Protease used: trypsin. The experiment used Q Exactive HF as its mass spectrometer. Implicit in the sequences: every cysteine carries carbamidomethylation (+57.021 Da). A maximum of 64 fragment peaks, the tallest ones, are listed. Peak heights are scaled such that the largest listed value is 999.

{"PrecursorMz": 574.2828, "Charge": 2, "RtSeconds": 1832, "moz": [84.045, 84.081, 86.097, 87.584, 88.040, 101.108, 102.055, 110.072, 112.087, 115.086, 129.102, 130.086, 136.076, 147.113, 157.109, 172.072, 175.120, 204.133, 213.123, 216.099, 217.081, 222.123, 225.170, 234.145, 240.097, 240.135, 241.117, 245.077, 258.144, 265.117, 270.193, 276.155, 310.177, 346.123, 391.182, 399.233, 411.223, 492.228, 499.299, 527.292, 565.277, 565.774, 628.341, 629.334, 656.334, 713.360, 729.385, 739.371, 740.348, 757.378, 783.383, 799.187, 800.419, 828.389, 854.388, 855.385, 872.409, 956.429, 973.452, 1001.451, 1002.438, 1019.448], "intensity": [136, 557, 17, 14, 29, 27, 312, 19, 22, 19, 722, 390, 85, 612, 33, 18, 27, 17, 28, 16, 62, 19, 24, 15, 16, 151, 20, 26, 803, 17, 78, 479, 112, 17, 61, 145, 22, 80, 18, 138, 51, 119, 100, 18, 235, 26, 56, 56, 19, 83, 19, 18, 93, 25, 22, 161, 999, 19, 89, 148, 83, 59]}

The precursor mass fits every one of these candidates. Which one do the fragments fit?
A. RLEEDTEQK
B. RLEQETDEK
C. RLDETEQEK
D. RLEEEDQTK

B fits best.

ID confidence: 0.99
Labelled peaks: imm(E-H2O) at 84.05 | imm(K-NH3) at 84.08 | imm(L/I) at 86.10 | imm(D) at 88.04 | imm(K) at 101.11 | imm(E) at 102.06 | imm(R-NH3) at 112.09 | y_1-H2O at 129.10 | y_1-NH3 at 130.09 | y_1 at 147.11 | int. TD at 217.08 | int. DE at 245.08 | y_2-H2O at 258.14 | b_2 at 270.19 | y_2 at 276.16 | int. ETD at 346.12 | y_3 at 391.18 | b_3 at 399.23 | y_4 at 492.23 | a_4 at 499.30 | b_4 at 527.29 | precursor-H2O^2 at 565.28 | precursor-NH3^2 at 565.77 | a_5 at 628.34 | b_5 at 656.33 | a_6 at 729.39 | b_6-H2O at 739.37 | b_6-NH3 at 740.35 | b_6 at 757.38 | b_7-NH3 at 855.39 | b_7 at 872.41 | y_8-H2O at 973.45 | b_8 at 1001.45